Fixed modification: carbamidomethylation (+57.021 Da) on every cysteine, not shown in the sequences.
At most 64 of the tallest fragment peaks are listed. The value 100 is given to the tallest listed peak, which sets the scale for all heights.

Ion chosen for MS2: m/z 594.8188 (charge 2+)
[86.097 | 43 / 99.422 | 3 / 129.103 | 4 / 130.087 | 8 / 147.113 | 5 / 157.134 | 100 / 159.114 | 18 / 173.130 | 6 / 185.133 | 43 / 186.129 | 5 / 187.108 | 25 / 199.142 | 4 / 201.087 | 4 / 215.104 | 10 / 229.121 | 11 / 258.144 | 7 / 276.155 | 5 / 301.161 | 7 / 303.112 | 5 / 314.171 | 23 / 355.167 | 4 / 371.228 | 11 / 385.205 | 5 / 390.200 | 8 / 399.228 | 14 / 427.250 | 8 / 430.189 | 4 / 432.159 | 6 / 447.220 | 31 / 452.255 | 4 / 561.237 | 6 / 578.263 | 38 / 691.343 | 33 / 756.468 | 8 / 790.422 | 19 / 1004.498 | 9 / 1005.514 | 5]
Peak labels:
147.113 y(1)
276.155 y(2)
390.200 y(3)
447.220 y(4)
578.263 y(5)
691.343 y(6)
790.422 y(7)
1004.498 y(9)
399.228 b(4)
129.103 y(1)-H2O
130.087 y(1)-NH3
258.144 y(2)-H2O
430.189 y(4)-NH3
561.237 y(5)-NH3
157.134 a(2)
371.228 a(4)
187.108 int. DV-CO
215.104 int. DV
229.121 int. ID
303.112 int. MGN
314.171 int. DVV
432.159 int. MGNE
86.097 immonium L/I
First choice: AIDVVIMGNEK
P(correct): 0.99
Competing matches: none found
Theoretical neutral mass: 1187.6220 Da | Share of listed intensity explained: 78% | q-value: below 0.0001 | Taxon: Streptococcus pneumoniae

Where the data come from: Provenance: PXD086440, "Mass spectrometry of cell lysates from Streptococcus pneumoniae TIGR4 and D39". The study's record names Streptococcus pneumoniae TIGR4 and Streptococcus pneumoniae D39. Experimental condition: strain: D39; genotype: wild type; material: cell lysate; extract: size-exclusion fractions 4-5, >10 kDa, SDS-PAGE band. The digest was prepared with trypsin. Spectra from Q Exactive HF.